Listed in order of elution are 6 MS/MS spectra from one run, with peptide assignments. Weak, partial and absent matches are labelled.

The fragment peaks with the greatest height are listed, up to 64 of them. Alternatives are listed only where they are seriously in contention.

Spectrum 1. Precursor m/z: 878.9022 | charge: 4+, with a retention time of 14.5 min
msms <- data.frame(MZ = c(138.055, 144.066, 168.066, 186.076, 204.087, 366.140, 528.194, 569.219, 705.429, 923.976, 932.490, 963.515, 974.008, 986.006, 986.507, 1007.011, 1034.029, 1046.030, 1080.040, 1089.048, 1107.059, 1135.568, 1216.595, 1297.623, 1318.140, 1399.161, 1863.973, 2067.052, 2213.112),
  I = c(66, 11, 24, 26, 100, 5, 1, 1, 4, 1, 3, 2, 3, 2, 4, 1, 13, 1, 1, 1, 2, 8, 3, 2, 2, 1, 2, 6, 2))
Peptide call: not identified
Neutral mass: 3511.580 Da

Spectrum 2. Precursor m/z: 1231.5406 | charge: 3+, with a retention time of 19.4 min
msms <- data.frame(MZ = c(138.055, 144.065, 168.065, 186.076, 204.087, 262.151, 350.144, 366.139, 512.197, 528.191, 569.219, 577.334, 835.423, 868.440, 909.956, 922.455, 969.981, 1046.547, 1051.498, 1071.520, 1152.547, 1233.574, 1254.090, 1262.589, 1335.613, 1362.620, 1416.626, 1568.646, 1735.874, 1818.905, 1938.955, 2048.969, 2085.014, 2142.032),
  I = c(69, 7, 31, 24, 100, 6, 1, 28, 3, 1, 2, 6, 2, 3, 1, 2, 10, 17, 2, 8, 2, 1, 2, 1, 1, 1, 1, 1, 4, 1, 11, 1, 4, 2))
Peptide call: IISENKTDEEPGYIK carrying about 1956 Da of N-glycan of unsettled composition, taking the precursor as the M+1 isotope peak
How sure: very likely, 90%
Neutral mass: 3691.600 Da
Peaks accounted for: HexNAc fragment oxonium at 138.055 | HexNAc fragment oxonium at 144.065 | HexNAc-2H2O oxonium at 168.065 | HexNAc-H2O oxonium at 186.076 | HexNAc oxonium at 204.087 | HexHexNAc oxonium at 366.139 | HexHexNAcFuc oxonium at 512.197 | Hex2HexNAc oxonium at 528.191 | y(5) at 577.334 | y(7) at 835.423 | Y0^2 at 868.440 | Y1^2 at 969.981 | y(9) at 1051.498 | Y2^2 at 1071.520 | Y3^2 at 1152.547 | Y4^2 at 1233.574 | Y0 at 1735.874 | Y1 at 1938.955 | Y1+Fuc at 2085.014 | Y2 at 2142.032

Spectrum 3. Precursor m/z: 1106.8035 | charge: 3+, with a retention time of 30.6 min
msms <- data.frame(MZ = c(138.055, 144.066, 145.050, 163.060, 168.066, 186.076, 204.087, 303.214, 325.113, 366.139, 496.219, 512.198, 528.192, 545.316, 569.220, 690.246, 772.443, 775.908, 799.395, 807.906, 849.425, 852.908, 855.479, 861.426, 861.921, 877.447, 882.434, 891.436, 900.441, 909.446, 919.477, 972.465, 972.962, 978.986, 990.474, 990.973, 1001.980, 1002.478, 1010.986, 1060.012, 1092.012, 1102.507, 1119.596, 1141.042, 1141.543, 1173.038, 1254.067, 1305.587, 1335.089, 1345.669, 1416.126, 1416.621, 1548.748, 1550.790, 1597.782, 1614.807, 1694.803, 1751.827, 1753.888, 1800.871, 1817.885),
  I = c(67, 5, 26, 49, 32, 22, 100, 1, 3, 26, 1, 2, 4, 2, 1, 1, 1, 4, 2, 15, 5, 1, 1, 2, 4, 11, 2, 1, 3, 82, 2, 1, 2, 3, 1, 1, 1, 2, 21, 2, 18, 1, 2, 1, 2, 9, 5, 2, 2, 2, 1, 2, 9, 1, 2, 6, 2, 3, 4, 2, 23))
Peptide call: FANYSIM(ox)NLQNRK plus an N-glycan near 1703 Da; its composition is open, taking the precursor as the M+1 isotope peak
How sure: very likely, 90%
Neutral mass: 3317.389 Da
Peaks accounted for: HexNAc fragment oxonium at 138.055 | HexNAc fragment oxonium at 144.066 | HexNAc-2H2O oxonium at 168.066 | HexNAc-H2O oxonium at 186.076 | HexNAc oxonium at 204.087 | y(2) at 303.214 | HexHexNAc oxonium at 366.139 | b(4) at 496.219 | Hex2HexNAc oxonium at 528.192 | y(4) at 545.316 | y(6) at 772.443 | Y0^2 at 807.906 | y(7)-CH4SO at 855.479 | Y1^2 at 909.446 | y(7) at 919.477 | Y2^2 at 1010.986 | Y3^2 at 1092.012 | y(9) at 1119.596 | Y4^2 at 1173.038 | Y5^2 at 1254.067 | Y0 at 1614.807 | Y1 at 1817.885

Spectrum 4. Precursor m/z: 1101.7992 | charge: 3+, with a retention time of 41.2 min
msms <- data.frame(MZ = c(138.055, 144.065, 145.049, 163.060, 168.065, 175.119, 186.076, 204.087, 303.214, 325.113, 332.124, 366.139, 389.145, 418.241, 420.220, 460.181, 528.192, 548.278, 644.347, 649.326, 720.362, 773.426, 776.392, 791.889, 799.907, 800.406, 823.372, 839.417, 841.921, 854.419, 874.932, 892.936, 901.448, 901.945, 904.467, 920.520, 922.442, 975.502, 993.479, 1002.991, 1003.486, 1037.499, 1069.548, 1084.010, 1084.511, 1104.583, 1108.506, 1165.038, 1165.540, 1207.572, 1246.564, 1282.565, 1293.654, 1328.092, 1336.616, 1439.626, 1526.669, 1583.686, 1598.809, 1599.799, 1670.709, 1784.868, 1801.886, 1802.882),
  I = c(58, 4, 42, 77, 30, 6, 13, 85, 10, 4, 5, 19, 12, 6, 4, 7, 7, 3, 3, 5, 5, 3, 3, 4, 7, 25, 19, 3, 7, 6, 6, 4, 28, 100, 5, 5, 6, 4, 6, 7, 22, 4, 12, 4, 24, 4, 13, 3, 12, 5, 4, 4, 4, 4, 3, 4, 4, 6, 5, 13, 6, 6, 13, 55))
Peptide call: KFAN(HexNAc2Hex8)YSIMNLQNR via the M+2 peak
How sure: very likely, 90%
Modified residues: an N-glycan of composition HexNAc2Hex8 on N4
Theoretical neutral mass: 3300.3848 Da
Neutral mass: 3302.376 Da (M+2 peak)
Residues whose order the peaks leave open: K1-Y5, S6-M8, N9-N12
Peaks accounted for: HexNAc fragment oxonium at 138.055 | HexNAc fragment oxonium at 144.065 | HexNAc-2H2O oxonium at 168.065 | y(1) at 175.119 | HexNAc-H2O oxonium at 186.076 | HexNAc oxonium at 204.087 | HexHexNAc oxonium at 366.139 | Hex2HexNAc oxonium at 528.192 | y(5) at 644.347 | Y0^2 at 799.907 | Y0^2 iso1 at 800.406 | Y1^2 at 901.448 | Y1^2 iso1 at 901.945 | y(8) at 975.502 | Y2^2 at 1002.991 | Y2^2 iso1 at 1003.486 | Y3^2 at 1084.010 | Y3^2 iso1 at 1084.511 | Y4^2 at 1165.038 | Y4^2 iso1 at 1165.540 | b(11)-NH3 at 1293.654 | Y0 at 1598.809 | Y0 iso1 at 1599.799 | Y1 at 1801.886 | Y1 iso1 at 1802.882

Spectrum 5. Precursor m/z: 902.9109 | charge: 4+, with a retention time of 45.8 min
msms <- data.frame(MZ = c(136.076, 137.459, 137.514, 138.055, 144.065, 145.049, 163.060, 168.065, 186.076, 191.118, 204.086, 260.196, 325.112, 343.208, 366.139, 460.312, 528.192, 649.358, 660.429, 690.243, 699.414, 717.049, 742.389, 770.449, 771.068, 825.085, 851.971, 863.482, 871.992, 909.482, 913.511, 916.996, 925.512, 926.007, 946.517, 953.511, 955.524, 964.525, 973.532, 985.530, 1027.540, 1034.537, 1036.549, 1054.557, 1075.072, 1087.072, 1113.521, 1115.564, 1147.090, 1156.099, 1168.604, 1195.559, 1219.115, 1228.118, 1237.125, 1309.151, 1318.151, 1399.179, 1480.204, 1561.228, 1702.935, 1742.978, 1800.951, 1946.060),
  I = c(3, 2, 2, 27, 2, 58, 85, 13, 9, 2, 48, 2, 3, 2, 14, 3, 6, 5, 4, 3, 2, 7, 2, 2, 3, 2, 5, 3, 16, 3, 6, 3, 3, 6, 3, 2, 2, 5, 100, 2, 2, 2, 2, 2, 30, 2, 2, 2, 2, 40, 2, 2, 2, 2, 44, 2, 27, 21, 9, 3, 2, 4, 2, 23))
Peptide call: KDSPWKQN(HexNAc2Hex9)VSLSILK via the M+1 peak
How sure: very likely, 90%
Modified residues: an N-glycan of composition HexNAc2Hex9 on N8
Theoretical neutral mass: 3606.6068 Da
Neutral mass: 3607.614 Da (M+1 peak)
Residues whose order the peaks leave open: K1-K6, Q7-V9, S10-L11, S12-I13, L14-K15
Peaks accounted for: HexNAc fragment oxonium at 138.055 | HexNAc fragment oxonium at 144.065 | HexNAc-2H2O oxonium at 168.065 | HexNAc-H2O oxonium at 186.076 | HexNAc oxonium at 204.086 | y(2) at 260.196 | HexHexNAc oxonium at 366.139 | y(4) at 460.312 | Hex2HexNAc oxonium at 528.192 | Y1^3 at 649.358 | y(6) at 660.429 | Y2^3 at 717.049 | b(6) at 742.389 | Y3^3 at 771.068 | Y4^3 at 825.085 | Y0^2 at 871.992 | Y1^2 at 973.532 | Y2^2 at 1075.072 | Y3^2 at 1156.099 | Y4^2 at 1237.125 | Y5^2 at 1318.151 | Y0 at 1742.978 | Y1 at 1946.060

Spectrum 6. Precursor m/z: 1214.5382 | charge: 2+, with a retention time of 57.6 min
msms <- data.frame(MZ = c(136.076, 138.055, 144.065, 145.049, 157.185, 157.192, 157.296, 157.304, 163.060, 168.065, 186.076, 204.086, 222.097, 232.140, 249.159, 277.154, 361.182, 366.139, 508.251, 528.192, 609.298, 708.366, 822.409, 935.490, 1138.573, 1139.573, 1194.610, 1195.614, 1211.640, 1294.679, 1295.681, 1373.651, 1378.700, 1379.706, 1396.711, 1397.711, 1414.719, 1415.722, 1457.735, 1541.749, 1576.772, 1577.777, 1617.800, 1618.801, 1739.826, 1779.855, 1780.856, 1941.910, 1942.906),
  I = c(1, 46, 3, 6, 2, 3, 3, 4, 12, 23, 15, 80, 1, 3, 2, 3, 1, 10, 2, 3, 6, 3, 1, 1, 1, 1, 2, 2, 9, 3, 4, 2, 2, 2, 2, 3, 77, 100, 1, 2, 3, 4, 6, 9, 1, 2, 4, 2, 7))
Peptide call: YLIN(HexNAc2Hex5)VTFEGR
How sure: very likely, 90%
Modified residues: an N-glycan of composition HexNAc2Hex5 on N4
Theoretical neutral mass: 2427.0575 Da
Error: +1.8 ppm
Neutral mass: 2427.062 Da
Residues whose order the peaks leave open: Y1-L2, G9-R10
Peaks accounted for: Y immonium at 136.076 | HexNAc fragment oxonium at 138.055 | HexNAc fragment oxonium at 144.065 | HexNAc-2H2O oxonium at 168.065 | HexNAc-H2O oxonium at 186.076 | HexNAc oxonium at 204.086 | y(2) at 232.140 | a(2) at 249.159 | b(2) at 277.154 | y(3) at 361.182 | HexHexNAc oxonium at 366.139 | y(4) at 508.251 | Hex2HexNAc oxonium at 528.192 | y(5) at 609.298 | y(6) at 708.366 | y(7) at 822.409 | y(8) at 935.490 | Y0 at 1211.640 | Y1 at 1414.719 | Y1 iso1 at 1415.722 | Y2 at 1617.800 | Y2 iso1 at 1618.801 | Y3 at 1779.855 | Y3 iso1 at 1780.856 | Y4 at 1941.910

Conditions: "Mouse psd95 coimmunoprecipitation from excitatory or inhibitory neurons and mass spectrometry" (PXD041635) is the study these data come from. Organism of origin: Mus musculus. GFP nanobody immunoisolation; DTT reduction, IAA alkylation, TCA/acetone precipitation, trypsin/LysC digestion, HLB desalting; 20% of peptides analysed by nano-LC-MS/MS on a Q Exactive Plus with an 85 min gradient. Cleavage enzyme: trypsin. Fragmentation: HCD.